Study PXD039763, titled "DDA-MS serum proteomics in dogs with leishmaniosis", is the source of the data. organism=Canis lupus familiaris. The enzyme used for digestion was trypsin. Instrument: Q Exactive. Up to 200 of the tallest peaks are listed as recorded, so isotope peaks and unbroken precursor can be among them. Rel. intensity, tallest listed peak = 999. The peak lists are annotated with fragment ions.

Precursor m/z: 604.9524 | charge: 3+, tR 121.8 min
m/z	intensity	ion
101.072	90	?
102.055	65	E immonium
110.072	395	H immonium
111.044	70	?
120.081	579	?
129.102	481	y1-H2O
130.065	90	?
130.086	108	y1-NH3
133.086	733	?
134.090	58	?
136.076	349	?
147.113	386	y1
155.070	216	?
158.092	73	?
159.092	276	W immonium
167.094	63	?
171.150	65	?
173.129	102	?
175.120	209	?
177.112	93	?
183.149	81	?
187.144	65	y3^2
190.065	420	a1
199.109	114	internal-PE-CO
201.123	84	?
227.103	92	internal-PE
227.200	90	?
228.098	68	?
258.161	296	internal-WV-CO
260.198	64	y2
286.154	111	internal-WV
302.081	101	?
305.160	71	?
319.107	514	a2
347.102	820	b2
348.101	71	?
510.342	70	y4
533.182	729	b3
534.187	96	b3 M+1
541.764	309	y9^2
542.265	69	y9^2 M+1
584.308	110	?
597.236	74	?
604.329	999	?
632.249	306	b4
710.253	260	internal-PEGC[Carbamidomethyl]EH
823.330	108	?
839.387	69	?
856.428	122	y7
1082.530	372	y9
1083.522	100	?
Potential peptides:
1. [Carbamidomethyl]-C[Carbamidomethyl]EWVVPEGC[Carbamidomethyl]EHILK (65%)
2. C[Carbamidomethyl]E[Carbamidomethyl]WVVPEGC[Carbamidomethyl]EHILK (10%)
The peaks do not settle the modification site.